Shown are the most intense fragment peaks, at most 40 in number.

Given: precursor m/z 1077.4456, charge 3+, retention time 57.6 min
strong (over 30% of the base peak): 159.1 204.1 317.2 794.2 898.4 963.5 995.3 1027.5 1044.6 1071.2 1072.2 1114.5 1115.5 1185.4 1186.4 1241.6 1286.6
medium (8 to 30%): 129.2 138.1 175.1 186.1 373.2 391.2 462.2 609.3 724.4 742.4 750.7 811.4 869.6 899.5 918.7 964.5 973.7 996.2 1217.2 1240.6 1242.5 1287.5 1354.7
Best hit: SPDLSNQNSDQANEEWETASESSDFASER
ID confidence: 90%
Other possibilities: nothing close
Mass error: -1.3 ppm; Share of listed intensity explained: 48%; Bond coverage: 13 of 28; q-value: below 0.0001; Organism: Mus musculus; Neutral mass: 3229.315 Da; Residues the ladder does not order: S1-Q7, N8-E14, E15-E17, S27-E28
Interpreted peaks: {"175.1": "y1", "391.2": "y3", "462.2": "y4", "609.3": "y5", "724.4": "y6", "811.4": "y7", "898.4": "y8", "1027.5": "y9", "1114.5": "y10", "1185.4": "y11", "1286.6": "y12", "742.4": "b7", "750.7": "b14(2+)", "373.2": "y3-18", "1240.6": "b12-17", "159.1": "immonium W", "899.5": "y8+i", "1115.5": "y10+i", "1287.5": "y12+i"}

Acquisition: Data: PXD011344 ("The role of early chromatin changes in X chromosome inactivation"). Species of origin: Mus musculus. Recorded for this sample: strain: TX1072 female embryonic stem cell line or derived clone; material: embryonic stem cell nuclear extract; extract: anti-FLAG immunoprecipitation, on-bead digest. Digested with trypsin. Spectra from Orbitrap Fusion, fragmentation method HCD. MS2 resolution: low (0.5 m/z tolerance).